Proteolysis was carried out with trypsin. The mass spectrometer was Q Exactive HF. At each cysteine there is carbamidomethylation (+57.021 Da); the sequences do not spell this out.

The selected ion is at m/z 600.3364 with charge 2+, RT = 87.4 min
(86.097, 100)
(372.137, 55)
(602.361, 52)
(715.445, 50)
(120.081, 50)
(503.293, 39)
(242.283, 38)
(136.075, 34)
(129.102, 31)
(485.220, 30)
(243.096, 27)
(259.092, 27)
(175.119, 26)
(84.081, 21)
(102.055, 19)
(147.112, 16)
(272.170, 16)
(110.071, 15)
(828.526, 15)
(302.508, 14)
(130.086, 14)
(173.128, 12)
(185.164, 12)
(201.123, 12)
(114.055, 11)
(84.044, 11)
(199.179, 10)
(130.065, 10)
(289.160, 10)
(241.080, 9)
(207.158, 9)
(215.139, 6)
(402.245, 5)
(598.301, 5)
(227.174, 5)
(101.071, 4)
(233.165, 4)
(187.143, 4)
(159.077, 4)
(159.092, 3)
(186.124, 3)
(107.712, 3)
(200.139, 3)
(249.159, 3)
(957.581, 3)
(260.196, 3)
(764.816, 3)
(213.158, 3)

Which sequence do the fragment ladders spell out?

Precursor: m/z 600.3364; charge: 2+; neutral mass: 1198.658 Da.

Reading from the C-terminal end, the y series starts at water plus a proton (19.018):
y1 175.119: +156.101 = R
y2 289.160: +114.041 = N
y3 402.245: +113.085 = L/I
y4 503.293: +101.048 = T
y5 602.361: +99.068 = V
y6 715.445: +113.084 = L/I
y7 828.526: +113.081 = L/I
y8 957.581: +129.055 = E
The last y ion falls 242.08 short of MH+, which corresponds to maybe N + Q; order not shown

Start at 1.007 (a proton) and follow the b series from the N-terminus:
b1 114.055: +113.048 = A with the terminal +42.01
b2 243.096: +129.041 = E
b3 372.137: +129.041 = E
b4 485.220: +113.083 = L/I
b5 598.301: +113.081 = L/I

Match = [+42.0106]-AEELLVTLNR, mass (calc.) = 1198.656 Da. These steps cannot tell L from I.

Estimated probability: 0.99
Matched peaks: 84.044 -> imm. E-H2O | 86.097 -> imm. L/I | 102.055 -> imm. E | 114.055 -> b1+ | 173.128 -> int. VT-CO | 175.119 -> y1+ | 185.164 -> int. LV-CO | 187.143 -> int. TL-CO | 199.179 -> int. LL-CO | 201.123 -> int. VT | 213.158 -> int. LV | 215.139 -> int. TL | 227.174 -> int. LL | 241.080 -> int. EE-H2O | 243.096 -> b2+ | 259.092 -> int. EE | 289.160 -> y2+ | 372.137 -> b3+ | 402.245 -> y3+ | 485.220 -> b4+ | 503.293 -> y4+ | 598.301 -> b5+ | 602.361 -> y5+ | 715.445 -> y6+ | 828.526 -> y7+ | 957.581 -> y8+